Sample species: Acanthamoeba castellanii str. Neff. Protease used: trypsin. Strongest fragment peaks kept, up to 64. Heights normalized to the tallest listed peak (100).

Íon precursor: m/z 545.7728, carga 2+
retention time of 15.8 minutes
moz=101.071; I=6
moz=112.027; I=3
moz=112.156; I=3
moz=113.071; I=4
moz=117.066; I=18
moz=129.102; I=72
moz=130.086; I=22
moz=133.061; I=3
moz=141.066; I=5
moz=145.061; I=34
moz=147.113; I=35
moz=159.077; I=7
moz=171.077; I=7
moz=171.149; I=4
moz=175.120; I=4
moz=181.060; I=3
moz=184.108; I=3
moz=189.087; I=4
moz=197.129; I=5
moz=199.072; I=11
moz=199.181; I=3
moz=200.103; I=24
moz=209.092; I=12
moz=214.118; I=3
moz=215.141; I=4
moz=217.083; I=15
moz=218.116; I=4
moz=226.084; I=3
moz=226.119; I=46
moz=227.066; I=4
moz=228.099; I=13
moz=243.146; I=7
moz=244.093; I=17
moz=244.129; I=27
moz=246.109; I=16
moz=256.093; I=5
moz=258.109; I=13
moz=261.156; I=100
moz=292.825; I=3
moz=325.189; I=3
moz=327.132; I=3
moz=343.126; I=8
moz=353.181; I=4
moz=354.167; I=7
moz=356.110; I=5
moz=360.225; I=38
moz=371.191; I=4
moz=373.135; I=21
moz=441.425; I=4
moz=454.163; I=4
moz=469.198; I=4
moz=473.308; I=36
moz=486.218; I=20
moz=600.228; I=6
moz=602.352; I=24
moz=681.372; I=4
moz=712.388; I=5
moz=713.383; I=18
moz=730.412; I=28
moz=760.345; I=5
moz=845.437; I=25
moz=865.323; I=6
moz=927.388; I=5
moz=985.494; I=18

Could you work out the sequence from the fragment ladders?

The precursor at m/z 545.7728 with charge 2+ has a neutral mass of 1089.531 Da.

Take water plus a proton (19.018) as the start and read the y series from the C-terminus:
y1 147.113: +128.095 = K
y2 261.156: +114.043 = N
y3 360.225: +99.069 = V
y4 473.308: +113.083 = L/I
y5 602.352: +129.044 = E
y6 730.412: +128.060 = Q
y7 845.437: +115.025 = D
The whole peptide (MH+) lies 245.10 above the last y ion, matching possibly M + N (order not shown)

The b ladder begins at 1.007 (a proton) and is read from the N-terminus:
b2 145.061: +144.054 = possibly G + S (order not shown)
b3 246.109: +101.048 = T

Putting the steps together: (144.054 Da)TDQELVNK. This is not a full sequence. L = Leu or Ile.

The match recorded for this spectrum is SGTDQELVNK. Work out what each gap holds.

Gap 144.054 -> SG (144.053)
The whole peptide comes to 1089.530 Da, against 1089.531 measured.

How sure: 0.99
Peak labels:
| m/z | ion |
|---|---|
| 147.11 | y1 |
| 261.16 | y2 |
| 360.23 | y3 |
| 473.31 | y4 |
| 602.35 | y5 |
| 730.41 | y6 |
| 845.44 | y7 |
| 145.06 | b2 |
| 246.11 | b3 |
| 129.10 | y1-18 |
| 130.09 | y1-17 |
| 243.15 | y2-18 |
| 244.13 | y2-17 |
| 713.38 | y6-17 |
| 985.49 | y9-18 |
| 228.10 | b3-18 |
| 343.13 | b4-18 |
| 600.23 | b6-18 |
| 117.07 | a2 |
| 218.12 | a3 |
| 141.07 | int. GT-18 |
| 159.08 | int. GT |
| 189.09 | int. TD-28 |
| 199.07 | int. TD-18 |
| 214.12 | int. VN |
| 217.08 | int. TD |
| 244.09 | int. DQ |
| 258.11 | int. QE |
| 353.18 | int. QEL-18 |
| 371.19 | int. QEL |
| 373.14 | int. DQE |
| 486.22 | int. DQEL |
| 101.07 | imm Q |